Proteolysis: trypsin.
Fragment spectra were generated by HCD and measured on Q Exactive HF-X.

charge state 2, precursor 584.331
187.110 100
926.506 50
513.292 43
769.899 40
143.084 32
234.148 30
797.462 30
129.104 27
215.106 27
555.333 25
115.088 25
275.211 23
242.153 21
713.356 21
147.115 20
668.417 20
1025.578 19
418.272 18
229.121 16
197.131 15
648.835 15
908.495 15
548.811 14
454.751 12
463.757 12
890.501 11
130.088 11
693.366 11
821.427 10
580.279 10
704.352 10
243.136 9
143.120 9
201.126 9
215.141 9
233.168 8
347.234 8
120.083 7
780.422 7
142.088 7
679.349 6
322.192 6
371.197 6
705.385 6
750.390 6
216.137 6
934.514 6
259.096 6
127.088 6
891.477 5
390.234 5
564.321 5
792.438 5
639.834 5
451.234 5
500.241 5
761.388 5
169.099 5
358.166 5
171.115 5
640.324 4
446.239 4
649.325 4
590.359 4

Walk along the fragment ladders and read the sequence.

For precursor m/z 584.331 and charge 2+: neutral mass 1166.647 Da.

y series read C-terminus first; origin at water plus a proton (19.018):
y1 147.115: +128.097 = K
y2 234.148: +87.033 = S
y3 347.234: +113.086 = L/I
y4 418.272: +71.038 = A
y5 555.333: +137.061 = H
y6 668.417: +113.084 = L/I
y7 797.462: +129.045 = E
y8 926.506: +129.044 = E
y9 1025.578: +99.072 = V
End of the y ladder to MH+: 142.08 = a mass that would fit A + A

b-ion ladder, read starting at the N-terminus, from a single proton (1.007):
b2 143.084: +142.077 = a mass that would fit A + A
b3 242.153: +99.069 = V
b4 371.197: +129.044 = E
b5 500.241: +129.044 = E
b7 750.390: +250.149 = possibly H + L/I
b8 821.427: +71.037 = A
b9 934.514: +113.087 = L/I
Going from the last b ion to the whole peptide (MH+ minus water): 215.13 = possibly K + S

The steps fix [142.077]VEELHALSK, where a mass stands for residues that they leave open. L stands for leucine or isoleucine, which have the same mass.

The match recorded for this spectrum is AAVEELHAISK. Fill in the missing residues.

AA weighs 142.074, for the gap of 142.077.
The whole peptide comes to 1166.630 Da, against 1166.647 measured.

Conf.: very high
Marked peaks:
y8: 926.506
y9^2: 513.292
b2: 143.084
y2: 234.148
y7: 797.462
y1-H2O: 129.104
y5: 555.333
a2: 115.088
b3: 242.153
y1: 147.115
y6: 668.417
y9: 1025.578
y4: 418.272
int. VE: 229.121
y8-H2O: 908.495
y10^2: 548.811
y8-H2O^2: 454.751
y8^2: 463.757
y1-NH3: 130.088
b8: 821.427
int. EL: 243.136
int. AV-CO: 143.120
int. IS: 201.126
int. EL-CO: 215.141
y3: 347.234
int. LHA: 322.192
b4: 371.197
b7: 750.390
y2-H2O: 216.137
b9: 934.514
int. EE: 259.096
y7-H2O^2: 390.234
int. ELHA: 451.234
b5: 500.241
int. VEE: 358.166
int. AV: 171.115